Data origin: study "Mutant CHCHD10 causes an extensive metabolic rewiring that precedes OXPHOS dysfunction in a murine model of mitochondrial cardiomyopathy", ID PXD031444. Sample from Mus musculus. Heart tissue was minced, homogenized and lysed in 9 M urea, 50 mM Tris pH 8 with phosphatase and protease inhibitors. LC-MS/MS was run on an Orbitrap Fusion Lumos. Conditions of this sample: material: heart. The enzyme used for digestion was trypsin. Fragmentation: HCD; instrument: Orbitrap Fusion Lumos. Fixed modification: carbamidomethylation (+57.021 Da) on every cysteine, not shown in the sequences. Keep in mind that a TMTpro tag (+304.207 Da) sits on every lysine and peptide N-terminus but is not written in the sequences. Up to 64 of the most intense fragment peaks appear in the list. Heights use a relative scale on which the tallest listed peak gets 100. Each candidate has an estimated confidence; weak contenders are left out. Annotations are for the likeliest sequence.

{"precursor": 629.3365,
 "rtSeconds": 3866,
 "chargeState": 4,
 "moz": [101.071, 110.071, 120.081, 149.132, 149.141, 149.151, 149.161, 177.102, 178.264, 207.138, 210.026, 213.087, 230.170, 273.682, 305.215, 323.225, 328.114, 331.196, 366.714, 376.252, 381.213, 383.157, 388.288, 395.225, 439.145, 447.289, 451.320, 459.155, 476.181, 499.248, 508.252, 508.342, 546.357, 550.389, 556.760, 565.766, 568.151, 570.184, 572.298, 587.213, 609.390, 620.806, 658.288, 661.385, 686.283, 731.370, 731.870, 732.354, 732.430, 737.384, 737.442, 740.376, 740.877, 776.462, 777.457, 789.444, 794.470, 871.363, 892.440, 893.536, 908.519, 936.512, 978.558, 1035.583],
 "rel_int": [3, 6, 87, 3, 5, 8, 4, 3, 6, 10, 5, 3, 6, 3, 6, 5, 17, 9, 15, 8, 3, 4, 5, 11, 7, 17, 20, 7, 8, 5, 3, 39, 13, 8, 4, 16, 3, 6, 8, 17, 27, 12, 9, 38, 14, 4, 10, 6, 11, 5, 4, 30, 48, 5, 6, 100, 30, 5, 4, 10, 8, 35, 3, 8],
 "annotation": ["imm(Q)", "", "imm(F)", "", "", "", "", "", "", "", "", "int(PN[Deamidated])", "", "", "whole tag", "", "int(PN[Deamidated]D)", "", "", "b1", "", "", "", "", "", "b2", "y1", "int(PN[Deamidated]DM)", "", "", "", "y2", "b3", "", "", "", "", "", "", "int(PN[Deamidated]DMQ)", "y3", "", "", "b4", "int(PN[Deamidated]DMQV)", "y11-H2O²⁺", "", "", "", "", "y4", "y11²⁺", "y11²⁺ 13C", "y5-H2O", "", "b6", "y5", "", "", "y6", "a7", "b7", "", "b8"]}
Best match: AAVDAGFVPN[Deamidated]DMQVGQTGK
Estimated confidence: more likely than not
Next best: AAVDAGFVPNDMQ[Deamidated]VGQTGK [less likely]
Protein: Electron transfer flavoprotein subunit alpha, mitochondrial (Etfa, Q99LC5); Residues: 250-268; Organism: Mus musculus; Precursor neutral mass: 2513.317 Da